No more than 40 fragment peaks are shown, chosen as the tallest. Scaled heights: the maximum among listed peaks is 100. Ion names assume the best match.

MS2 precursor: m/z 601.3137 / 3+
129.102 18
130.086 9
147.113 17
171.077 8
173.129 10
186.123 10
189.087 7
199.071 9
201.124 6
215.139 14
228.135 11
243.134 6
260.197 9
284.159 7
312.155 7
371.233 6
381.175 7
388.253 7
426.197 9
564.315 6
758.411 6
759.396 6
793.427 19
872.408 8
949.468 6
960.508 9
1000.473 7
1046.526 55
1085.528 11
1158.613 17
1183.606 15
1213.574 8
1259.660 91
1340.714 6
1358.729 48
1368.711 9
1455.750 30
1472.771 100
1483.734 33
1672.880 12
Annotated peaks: 129.10 is y1-H2O | 130.09 is y1-NH3 | 147.11 is y1 | 173.13 is internal-SI-CO | 189.09 is a2 | 199.07 is b2-H2O | 201.12 is internal-SI | 215.14 is internal-TL | 228.14 is internal-IN | 260.20 is y2 | 312.16 is b3-H2O | 371.23 is y3-NH3 | 388.25 is y3 | 426.20 is b4-H2O | 793.43 is y13++ | 872.41 is y7-NH3 | 1158.61 is y9 | 1259.66 is y10 | 1340.71 is y11-H2O | 1358.73 is y11 | 1455.75 is y12-NH3 | 1472.77 is y12 | 1672.88 is y14
Peptide candidates:
- ESINVTLREEQDQLK (confidence 99%)
Chemical formula: C75H128N22O29
Calculated monoisotopic mass: 1800.9218 Da
Mass error: -1.4 ppm
Cleavages seen: 9 of 14
Taxon: Sordaria macrospora

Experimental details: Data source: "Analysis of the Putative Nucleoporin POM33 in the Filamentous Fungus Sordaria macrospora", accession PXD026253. The sample comes from Sordaria macrospora. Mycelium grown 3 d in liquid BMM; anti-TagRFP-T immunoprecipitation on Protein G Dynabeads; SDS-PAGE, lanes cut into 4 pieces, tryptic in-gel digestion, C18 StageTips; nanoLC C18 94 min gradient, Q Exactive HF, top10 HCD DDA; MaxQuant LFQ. The sample: material: mycelium; medium: biomalt maize medium (BMM), liquid; time: 3 days growth; extract: anti-TagRFP-T pulldown, in-gel tryptic digest. Protein cleavage by trypsin. The instrument in this experiment was Q Exactive HF. These are deconvoluted peaks, so an ion of higher charge, the precursor included, can appear at its 1+ m/z.